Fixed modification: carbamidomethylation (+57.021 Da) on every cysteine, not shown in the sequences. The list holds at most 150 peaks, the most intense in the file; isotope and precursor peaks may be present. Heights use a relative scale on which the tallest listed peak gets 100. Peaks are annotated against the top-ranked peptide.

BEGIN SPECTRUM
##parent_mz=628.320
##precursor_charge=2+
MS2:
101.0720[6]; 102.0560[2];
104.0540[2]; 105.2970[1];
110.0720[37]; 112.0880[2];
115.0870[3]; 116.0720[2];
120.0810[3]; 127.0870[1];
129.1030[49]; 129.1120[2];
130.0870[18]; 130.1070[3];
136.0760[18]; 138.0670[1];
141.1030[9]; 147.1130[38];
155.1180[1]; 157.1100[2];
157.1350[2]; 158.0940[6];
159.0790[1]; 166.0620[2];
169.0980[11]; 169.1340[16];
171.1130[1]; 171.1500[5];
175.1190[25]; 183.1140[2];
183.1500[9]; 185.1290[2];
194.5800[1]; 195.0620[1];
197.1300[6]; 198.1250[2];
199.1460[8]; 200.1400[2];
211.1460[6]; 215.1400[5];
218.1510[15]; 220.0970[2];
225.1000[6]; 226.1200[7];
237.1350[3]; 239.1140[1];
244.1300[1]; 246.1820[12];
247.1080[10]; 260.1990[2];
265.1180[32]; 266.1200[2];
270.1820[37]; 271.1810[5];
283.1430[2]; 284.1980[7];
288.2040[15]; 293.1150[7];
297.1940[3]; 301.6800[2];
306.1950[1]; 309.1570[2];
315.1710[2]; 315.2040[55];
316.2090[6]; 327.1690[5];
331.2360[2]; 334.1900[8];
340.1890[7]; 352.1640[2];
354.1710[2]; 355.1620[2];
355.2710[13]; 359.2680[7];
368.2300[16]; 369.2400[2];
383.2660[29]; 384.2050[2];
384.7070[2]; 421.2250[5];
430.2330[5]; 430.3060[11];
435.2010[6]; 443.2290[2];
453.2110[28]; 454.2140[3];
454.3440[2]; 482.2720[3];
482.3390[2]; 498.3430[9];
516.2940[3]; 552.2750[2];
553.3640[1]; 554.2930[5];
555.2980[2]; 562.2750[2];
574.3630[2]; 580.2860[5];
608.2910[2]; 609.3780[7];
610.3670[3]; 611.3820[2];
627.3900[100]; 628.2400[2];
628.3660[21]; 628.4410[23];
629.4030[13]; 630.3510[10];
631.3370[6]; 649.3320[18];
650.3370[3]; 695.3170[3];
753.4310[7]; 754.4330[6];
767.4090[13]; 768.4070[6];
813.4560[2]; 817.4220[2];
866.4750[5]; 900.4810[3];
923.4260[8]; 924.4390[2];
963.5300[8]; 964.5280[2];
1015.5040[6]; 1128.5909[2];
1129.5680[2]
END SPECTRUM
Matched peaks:
102.06  a1
110.07  Imm-H
129.10  y1-H2O
130.09  y1-NH3
130.11  y1-H2O iso1
136.08  Imm-Y
147.11  y1
200.14  y2-H2O
218.15  y2
265.12  a2
266.12  a2 iso1
293.12  b2
297.19  y3-H2O
315.20  y3
316.21  y3 iso1
334.19  internal PVH
384.21  y7^2
384.71  y7^2 iso1
421.23  internal PVHS
430.23  y4
453.21  internal HSID
454.21  internal HSID iso1
482.27  y9^2
608.29  b5-H2O
630.35  y6
649.33  internal PVHSID
650.34  internal PVHSID iso1
695.32  b6-H2O
767.41  y7
768.41  y7 iso1
866.48  y8
923.43  b8-H2O
963.53  y9
964.53  y9 iso1
Peptide: EYPVHSIDPAK
Probability: 99%
Mods: none | Intensity explained: 40% | Bond coverage: 8 of 10 | Observed mass: 1254.625 Da | Order taken from the database: E1-Y2, S6-I7

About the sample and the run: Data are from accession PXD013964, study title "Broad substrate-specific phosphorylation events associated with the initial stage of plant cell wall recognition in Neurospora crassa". The sample under study is from Neurospora crassa. Conditions of this sample: strain: FGSC 2489; genotype: wild type; medium: Vogel's salts, pre-grown on 2% sucrose; treatment: cellobiose; dose: 0.5%; time: 2 minute. Proteins were proteolysed with trypsin. Mass spectrometer used: Q Exactive.